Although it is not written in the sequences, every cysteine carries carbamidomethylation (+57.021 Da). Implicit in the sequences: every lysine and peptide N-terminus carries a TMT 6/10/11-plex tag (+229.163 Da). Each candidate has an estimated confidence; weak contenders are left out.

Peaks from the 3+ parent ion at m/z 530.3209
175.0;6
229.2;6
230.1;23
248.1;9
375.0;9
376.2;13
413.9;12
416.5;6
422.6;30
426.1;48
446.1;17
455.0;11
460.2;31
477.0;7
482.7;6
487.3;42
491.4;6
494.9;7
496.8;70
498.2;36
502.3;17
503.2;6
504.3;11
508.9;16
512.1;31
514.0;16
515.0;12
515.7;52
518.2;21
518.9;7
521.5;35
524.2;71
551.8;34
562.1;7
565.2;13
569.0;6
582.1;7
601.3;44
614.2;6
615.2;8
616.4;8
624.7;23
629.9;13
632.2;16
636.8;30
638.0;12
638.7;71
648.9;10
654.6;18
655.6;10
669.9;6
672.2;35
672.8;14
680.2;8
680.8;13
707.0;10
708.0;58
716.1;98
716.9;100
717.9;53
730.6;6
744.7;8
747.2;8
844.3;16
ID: TEVGKEVAAAR [very strong]
Modified residues: only the fixed ones | Chemical formula: C63[13C]8H123N17[15N]2O21 | Calculated monoisotopic mass: 1587.9350 Da | Backbone bonds with an ion: 8 of 10 | Protein match: DCC-interacting protein 13-beta (APPL2, Q8NEU8) | Protein positions: 161-171 | Species: Homo sapiens | Order not fixed by the main ion series: G4-E6
What each peak is: y1 at 175.0, y2-NH3 at 229.2, b2 at 460.2, y8++ at 515.7, b6++ at 551.8, y9++ at 565.2, b7++ at 601.3, y6 or b4 at 616.4, y10++ at 629.9, b8++ at 636.8, b9++ at 672.8, b10++ at 708.0

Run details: The material is from Homo sapiens. The protease here was trypsin. Acquired on Orbitrap Fusion Lumos with CID. Fragment m/z values are accurate only to about 0.5.